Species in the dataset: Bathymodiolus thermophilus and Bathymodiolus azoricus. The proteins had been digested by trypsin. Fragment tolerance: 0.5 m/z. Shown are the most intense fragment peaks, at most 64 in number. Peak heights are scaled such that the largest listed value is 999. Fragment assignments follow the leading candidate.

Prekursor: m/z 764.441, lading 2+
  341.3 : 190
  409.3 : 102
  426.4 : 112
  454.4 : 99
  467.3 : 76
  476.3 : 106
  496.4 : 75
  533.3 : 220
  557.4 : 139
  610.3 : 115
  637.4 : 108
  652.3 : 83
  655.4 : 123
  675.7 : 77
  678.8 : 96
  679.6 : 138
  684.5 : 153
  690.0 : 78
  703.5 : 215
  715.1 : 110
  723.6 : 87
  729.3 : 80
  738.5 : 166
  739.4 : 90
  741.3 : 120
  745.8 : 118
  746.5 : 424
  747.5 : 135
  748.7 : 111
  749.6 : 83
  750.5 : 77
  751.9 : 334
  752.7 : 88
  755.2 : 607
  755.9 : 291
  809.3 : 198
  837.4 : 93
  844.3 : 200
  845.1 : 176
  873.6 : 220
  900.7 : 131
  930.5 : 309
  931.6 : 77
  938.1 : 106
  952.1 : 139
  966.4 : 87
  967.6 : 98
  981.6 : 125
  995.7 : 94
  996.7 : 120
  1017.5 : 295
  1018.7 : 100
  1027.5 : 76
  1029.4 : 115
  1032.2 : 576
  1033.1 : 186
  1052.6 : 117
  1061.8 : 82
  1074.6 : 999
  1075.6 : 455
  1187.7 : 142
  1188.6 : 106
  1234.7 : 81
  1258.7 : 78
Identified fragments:
b4	341.3
a5	426.4
b5	454.4
y4	476.3
y5	533.3
b8-H2O	637.4
b8	655.4
y15(2+)	679.6
y7	703.5
precursor-H2O(2+)	755.2
y9	873.6
y10	930.5
y10 M+1	931.6
a12	967.6
b12	995.7
y11	1017.5
y11 M+1	1018.7
b13	1052.6
y12	1074.6
y12 M+1	1075.6
y13	1187.7
y13 M+1	1188.6
b15-H2O	1234.7
y14	1258.7
Possible identities: {"IGVAIGSGIGGLGSIEK": "99%"}
Modifications: none; Chemical formula: C67H118N18O22; Share of listed intensity explained: 47%; Bonds covered: 10 of 16; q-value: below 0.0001; Precursor neutral mass: 1526.867 Da; Residues whose order the peaks leave open: I1-G2, I9-G10, G11-L12, S14-K17